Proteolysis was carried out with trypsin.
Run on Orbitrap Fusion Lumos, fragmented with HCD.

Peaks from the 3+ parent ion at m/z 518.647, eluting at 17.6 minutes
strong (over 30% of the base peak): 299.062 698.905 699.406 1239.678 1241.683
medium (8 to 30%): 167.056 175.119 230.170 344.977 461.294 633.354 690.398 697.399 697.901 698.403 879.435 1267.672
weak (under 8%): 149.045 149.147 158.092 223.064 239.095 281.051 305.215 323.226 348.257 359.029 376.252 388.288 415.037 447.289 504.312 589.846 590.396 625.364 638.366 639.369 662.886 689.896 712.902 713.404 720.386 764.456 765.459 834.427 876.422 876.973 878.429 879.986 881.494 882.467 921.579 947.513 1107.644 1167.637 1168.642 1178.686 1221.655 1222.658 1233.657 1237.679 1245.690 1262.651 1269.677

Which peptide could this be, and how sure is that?
(+304.21)-AAGESNLK(+304.21)R
Certainty: confident

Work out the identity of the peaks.
158.092: y1-NH3; 175.119: y1; 305.215: intact tag; 348.257: a1; 376.252: b1; 447.289: b2; 461.294: y5^2+; 504.312: b3; 589.846: y8^2+; 590.396: y2-NH3; 633.354: b4; 720.386: b5; 834.427: b6; 921.579: y5; 947.513: b7; 1107.644: y7; 1178.686: y8

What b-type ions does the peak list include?
b1, b2, b3, b4, b5, b6 and b7.

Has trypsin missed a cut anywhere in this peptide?
The enzyme failed to cut after K8, giving a count of 1.